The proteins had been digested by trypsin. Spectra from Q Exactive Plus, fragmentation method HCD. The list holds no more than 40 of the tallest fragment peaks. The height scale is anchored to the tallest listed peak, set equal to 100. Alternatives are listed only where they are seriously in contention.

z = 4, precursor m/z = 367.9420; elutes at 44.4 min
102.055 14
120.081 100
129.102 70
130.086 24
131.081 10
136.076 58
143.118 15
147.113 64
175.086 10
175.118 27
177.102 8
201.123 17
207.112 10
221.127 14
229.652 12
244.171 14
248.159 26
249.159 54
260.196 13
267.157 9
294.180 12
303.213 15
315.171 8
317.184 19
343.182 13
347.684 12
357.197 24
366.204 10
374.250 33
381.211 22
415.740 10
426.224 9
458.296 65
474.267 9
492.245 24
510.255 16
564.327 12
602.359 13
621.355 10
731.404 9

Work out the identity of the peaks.
imm E (102.055), imm F (120.081), y1 (175.118), y4^2+ (244.171), y2 (303.213), y6-H2O^2+ (357.197), y6^2+ (366.204), y3 (374.250), y7^2+ (415.740), b4 (492.245), y5 (602.359), y6 (731.404)

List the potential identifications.
KTFDM[Oxidation]VEDIAKR, probability 99%

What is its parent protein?
Histidine kinase/HSP90-like ATPase domain-containing protein (AXG93_1217s1120, A0A176VSW0), residues 514 to 525 (other genes whose proteins hold it: 1).